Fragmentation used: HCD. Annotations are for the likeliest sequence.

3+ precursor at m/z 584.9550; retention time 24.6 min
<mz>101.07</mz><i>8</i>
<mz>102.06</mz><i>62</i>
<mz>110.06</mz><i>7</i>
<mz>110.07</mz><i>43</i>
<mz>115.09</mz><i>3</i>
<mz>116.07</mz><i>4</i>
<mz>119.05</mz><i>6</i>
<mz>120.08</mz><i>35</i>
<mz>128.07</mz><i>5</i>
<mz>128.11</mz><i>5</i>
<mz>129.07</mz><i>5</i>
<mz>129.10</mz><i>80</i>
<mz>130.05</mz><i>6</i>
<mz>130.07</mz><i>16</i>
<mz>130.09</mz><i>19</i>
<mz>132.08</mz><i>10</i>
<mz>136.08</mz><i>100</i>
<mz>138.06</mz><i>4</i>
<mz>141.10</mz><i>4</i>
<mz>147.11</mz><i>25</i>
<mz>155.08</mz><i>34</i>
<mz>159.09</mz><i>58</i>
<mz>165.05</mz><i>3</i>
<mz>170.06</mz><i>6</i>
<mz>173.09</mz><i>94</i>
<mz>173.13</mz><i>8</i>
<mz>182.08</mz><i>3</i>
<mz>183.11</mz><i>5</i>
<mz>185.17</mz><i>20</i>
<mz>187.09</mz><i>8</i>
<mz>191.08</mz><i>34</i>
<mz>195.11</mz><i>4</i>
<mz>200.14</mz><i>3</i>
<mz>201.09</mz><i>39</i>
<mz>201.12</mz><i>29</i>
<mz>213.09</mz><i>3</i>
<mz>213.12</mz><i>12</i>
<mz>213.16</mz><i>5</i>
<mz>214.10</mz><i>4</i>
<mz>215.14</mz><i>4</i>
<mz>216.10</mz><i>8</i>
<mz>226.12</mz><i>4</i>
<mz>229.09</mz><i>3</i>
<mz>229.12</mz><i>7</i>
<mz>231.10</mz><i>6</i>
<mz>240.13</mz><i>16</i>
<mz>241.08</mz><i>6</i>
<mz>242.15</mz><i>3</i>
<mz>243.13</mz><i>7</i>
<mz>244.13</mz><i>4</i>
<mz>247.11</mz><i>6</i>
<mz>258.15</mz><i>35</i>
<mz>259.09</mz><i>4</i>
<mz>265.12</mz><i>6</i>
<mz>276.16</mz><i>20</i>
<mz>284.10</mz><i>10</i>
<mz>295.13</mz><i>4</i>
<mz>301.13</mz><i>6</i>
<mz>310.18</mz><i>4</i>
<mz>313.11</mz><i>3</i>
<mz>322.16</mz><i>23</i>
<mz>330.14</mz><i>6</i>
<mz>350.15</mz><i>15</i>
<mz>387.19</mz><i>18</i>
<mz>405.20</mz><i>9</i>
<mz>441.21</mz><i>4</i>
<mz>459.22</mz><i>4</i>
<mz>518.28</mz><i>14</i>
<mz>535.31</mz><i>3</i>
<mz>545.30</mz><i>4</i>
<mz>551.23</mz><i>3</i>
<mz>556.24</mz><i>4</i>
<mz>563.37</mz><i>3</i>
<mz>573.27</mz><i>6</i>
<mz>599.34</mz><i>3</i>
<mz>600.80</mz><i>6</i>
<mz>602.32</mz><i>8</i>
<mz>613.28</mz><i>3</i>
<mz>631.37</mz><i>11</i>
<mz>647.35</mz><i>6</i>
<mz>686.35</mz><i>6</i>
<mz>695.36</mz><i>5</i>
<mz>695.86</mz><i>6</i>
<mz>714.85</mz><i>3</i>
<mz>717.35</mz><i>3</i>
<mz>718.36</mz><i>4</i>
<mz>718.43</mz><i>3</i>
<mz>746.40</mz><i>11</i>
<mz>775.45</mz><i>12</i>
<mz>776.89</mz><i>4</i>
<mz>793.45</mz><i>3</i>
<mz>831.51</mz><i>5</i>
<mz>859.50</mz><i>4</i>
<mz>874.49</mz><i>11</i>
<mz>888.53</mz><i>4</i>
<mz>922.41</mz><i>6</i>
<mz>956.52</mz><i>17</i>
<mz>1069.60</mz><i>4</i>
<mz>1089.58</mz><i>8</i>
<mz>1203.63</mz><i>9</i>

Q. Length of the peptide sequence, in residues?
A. Residue count: 14.

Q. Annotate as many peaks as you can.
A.
- 101.07: imm. Q
- 102.06: imm. E
- 129.10: y1-H2O
- 130.09: y1-NH3
- 136.08: imm. Y
- 147.11: y1
- 159.09: imm. W
- 173.09: a2
- 201.09: b2
- 258.15: y2-H2O
- 276.16: y2
- 330.14: int. NSQ
- 387.19: y3-H2O
- 405.20: y3
- 459.22: int. SQKD
- 518.28: y4
- 545.30: y9(2+)
- 551.23: int. YWNS
- 602.32: y10(2+)
- 631.37: y5
- 686.35: y11-H2O(2+)
- 695.36: y11(2+)
- 695.86: y11(2+) iso1
- 746.40: y6
- 776.89: y12(2+)
- 874.49: y7
- 1089.58: y9
- 1203.63: y10

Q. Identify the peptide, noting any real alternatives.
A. AEYWNSQKDLLEQ[+0.9840]K [0.99]

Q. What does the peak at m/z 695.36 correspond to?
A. The m/z 695.36 peak is y11(2+), meaning the last 11 residues (WNSQKDLLEQK), charge 2+.

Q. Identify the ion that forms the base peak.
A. You are looking at imm. Y at m/z 136.08, which corresponds to the immonium ion of tyrosine.

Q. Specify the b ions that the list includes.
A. b2.